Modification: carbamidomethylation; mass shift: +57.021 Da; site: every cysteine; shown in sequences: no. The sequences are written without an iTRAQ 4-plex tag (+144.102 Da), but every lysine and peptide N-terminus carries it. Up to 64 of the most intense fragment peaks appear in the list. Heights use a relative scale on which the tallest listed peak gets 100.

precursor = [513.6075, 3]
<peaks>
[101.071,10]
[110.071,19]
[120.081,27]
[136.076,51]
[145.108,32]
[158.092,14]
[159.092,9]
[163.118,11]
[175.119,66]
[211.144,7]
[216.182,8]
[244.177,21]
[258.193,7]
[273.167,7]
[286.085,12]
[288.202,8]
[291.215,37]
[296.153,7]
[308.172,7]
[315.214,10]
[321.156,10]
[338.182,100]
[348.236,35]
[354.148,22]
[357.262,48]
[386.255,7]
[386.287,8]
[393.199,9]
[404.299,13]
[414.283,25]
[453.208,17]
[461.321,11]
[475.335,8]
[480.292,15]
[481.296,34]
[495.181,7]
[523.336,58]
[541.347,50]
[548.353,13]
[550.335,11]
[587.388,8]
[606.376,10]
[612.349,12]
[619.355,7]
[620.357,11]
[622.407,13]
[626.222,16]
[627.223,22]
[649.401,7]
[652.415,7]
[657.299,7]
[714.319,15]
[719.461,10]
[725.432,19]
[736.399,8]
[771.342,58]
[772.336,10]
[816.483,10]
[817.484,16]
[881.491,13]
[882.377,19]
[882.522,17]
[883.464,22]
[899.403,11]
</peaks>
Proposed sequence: VLPSVQGGGFDYR, near certain, 99%
Mods: only the fixed ones | Formula: C67[13C]3H107N18[15N]O20 | Mass error: -0.3 ppm | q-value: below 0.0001 | Protein: Fibrous sheath-interacting protein 2 (Fsip2, A2ARZ3) | Protein's organism: Mus musculus
Peak identities:
101.071	imm. Q
120.081	imm. F
136.076	imm. Y
145.108	tag ion
158.092	y1-NH3
175.119	y1
211.144	internal LP
216.182	a1
244.177	b1
321.156	y2-NH3
338.182	y2
357.262	b2
453.208	y3
523.336	b4-H2O
541.347	b4
622.407	b5-H2O
657.299	y5
714.319	y6
771.342	y7
882.377	y8-NH3
882.522	b8
899.403	y8

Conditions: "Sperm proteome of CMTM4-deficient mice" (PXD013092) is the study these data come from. The sample under study is from Mus musculus. The digestion used trypsin. Mass spectrometer used: Q Exactive.